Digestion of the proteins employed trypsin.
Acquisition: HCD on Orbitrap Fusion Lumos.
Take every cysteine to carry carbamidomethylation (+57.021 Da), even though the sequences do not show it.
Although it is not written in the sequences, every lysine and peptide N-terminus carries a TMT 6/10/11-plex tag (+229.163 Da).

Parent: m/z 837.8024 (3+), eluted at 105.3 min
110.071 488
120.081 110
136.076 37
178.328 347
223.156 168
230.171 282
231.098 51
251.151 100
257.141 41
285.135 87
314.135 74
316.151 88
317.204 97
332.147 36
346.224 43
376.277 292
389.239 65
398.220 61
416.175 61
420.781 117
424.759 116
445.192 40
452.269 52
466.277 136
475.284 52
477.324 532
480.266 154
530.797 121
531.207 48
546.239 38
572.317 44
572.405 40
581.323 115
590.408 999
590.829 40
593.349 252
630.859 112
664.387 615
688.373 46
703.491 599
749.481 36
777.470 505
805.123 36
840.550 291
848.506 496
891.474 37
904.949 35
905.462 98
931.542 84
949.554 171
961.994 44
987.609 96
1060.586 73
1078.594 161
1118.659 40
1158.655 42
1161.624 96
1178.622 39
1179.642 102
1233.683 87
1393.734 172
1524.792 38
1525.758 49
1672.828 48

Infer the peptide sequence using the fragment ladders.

Precursor: m/z 837.8024; charge: 3+; neutral mass: 2510.385 Da.

y-ion ladder, read starting at the C-terminus, from H2O plus a proton (19.018):
y1 376.277: +357.259 = K(+229.16)
y2 477.324: +101.047 = T
y3 590.408: +113.084 = L/I
y4 703.491: +113.083 = L/I
y5 840.550: +137.059 = H
y6 987.609: +147.059 = F
y7 1118.659: +131.050 = M
y8 1233.683: +115.024 = D
MH+ - last y ion: 1277.71 = a gap, not read here

The b ladder begins at 1.007 (a proton) and is read from the N-terminus:
b1 317.204: +316.197 = S with the terminal +229.16
b2 480.266: +163.062 = Y
b3 593.349: +113.083 = L/I
b4 664.387: +71.038 = A
b5 777.470: +113.083 = L/I
b6 848.506: +71.036 = A
b7 949.554: +101.048 = T
b8 1078.594: +129.040 = E
b9 1179.642: +101.048 = T
b11 1393.734: +214.092 = a gap consistent with D + V
b12 1524.792: +131.058 = M

b 1179.642 plus y 1233.683 differs from the neutral mass plus two protons by 99.07 = V

The peptide SYLALATETVDMFHILTK is the match, with a theoretical mass of 2510.386 Da. Caveat: nothing in these steps tells L from I.

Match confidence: confident
Ion assignments: immonium H 110.071, immonium F 120.081, immonium Y 136.076, int(HI-CO) 223.156, whole tag 230.171, int(TE) 231.098, int(HI) 251.151, int(FH-CO) 257.141, int(FH) 285.135, int(TET-H2O) 314.135, int(TVD) 316.151, b1 317.204, int(TET) 332.147, y1 376.277, int(FHI) 398.220, int(MFH) 416.175, y5 2+ 420.781, int(ETVD) 445.192, a2 452.269, y2 477.324, b2 480.266, y3-H2O 572.405, y3 590.408, b3 593.349, b4 664.387, y4 703.491, b5 777.470, y5 840.550, b6 848.506, b14 2+ 904.949, b7-H2O 931.542, b7 949.554, y6 987.609, b8-H2O 1060.586, b8 1078.594, y7 1118.659, b9-H2O 1161.624, b9 1179.642, y8 1233.683, b11 1393.734, b12 1524.792